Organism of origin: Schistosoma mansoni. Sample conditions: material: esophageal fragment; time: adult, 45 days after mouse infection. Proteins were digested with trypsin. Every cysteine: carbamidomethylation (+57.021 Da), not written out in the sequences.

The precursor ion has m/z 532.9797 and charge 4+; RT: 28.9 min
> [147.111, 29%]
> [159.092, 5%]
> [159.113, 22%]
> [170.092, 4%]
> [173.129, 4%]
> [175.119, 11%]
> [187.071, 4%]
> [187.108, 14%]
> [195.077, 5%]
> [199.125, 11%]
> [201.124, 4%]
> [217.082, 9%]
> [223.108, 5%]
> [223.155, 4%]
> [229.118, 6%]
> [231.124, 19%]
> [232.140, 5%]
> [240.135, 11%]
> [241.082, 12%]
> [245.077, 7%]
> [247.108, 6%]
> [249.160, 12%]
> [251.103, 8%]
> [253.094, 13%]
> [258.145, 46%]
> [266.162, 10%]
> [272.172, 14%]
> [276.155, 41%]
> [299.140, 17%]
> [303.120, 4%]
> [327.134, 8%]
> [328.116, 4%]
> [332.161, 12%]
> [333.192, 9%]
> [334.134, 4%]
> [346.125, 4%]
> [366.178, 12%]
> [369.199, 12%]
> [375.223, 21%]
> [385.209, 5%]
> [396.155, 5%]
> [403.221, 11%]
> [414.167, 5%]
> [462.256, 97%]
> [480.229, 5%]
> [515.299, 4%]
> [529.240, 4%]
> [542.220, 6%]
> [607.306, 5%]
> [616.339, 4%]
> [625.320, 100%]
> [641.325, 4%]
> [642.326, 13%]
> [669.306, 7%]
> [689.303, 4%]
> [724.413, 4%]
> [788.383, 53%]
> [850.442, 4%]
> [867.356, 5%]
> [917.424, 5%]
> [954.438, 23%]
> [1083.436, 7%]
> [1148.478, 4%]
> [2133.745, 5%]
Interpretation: KHHMM[Oxidation]GETDEEYYSVEK
Match confidence: 0.50
Next best: KHHM[Oxidation]MGETDEEYYSVEK [0.50]
Peak annotations, assuming the first:
> [147.111, 29%] = y1
> [159.092, 5%] = unknown
> [159.113, 22%] = internal-SV-CO
> [170.092, 4%] = unknown
> [173.129, 4%] = unknown
> [175.119, 11%] = unknown
> [187.071, 4%] = internal-GE
> [187.108, 14%] = internal-SV
> [195.077, 5%] = unknown
> [199.125, 11%] = unknown
> [201.124, 4%] = internal-VE-CO
> [217.082, 9%] = internal-TD
> [223.108, 5%] = internal-YS-CO
> [223.155, 4%] = unknown
> [229.118, 6%] = internal-VE
> [231.124, 19%] = unknown
> [232.140, 5%] = unknown
> [240.135, 11%] = unknown
> [241.082, 12%] = unknown
> [245.077, 7%] = internal-DE
> [247.108, 6%] = unknown
> [249.160, 12%] = unknown
> [251.103, 8%] = internal-YS
> [253.094, 13%] = unknown
> [258.145, 46%] = y2-H2O
> [266.162, 10%] = b2
> [272.172, 14%] = unknown
> [276.155, 41%] = y2
> [299.140, 17%] = internal-YY-CO
> [303.120, 4%] = unknown
> [327.134, 8%] = internal-YY
> [328.116, 4%] = internal-ETD-H2O
> [332.161, 12%] = unknown
> [333.192, 9%] = unknown
> [334.134, 4%] = unknown
> [346.125, 4%] = internal-ETD
> [366.178, 12%] = unknown
> [369.199, 12%] = unknown
> [375.223, 21%] = y3
> [385.209, 5%] = b3-H2O
> [396.155, 5%] = internal-YYS-H2O
> [403.221, 11%] = b3
> [414.167, 5%] = internal-YYS
> [462.256, 97%] = y4
> [480.229, 5%] = unknown
> [515.299, 4%] = unknown
> [529.240, 4%] = unknown
> [542.220, 6%] = b9²⁺
> [607.306, 5%] = y5-H2O
> [616.339, 4%] = unknown
> [625.320, 100%] = y5
> [641.325, 4%] = unknown
> [642.326, 13%] = unknown
> [669.306, 7%] = unknown
> [689.303, 4%] = unknown
> [724.413, 4%] = unknown
> [788.383, 53%] = y6
> [850.442, 4%] = unknown
> [867.356, 5%] = b7
> [917.424, 5%] = y7
> [954.438, 23%] = unknown
> [1083.436, 7%] = b9
> [1148.478, 4%] = b10-CH4SO
> [2133.745, 5%] = unknown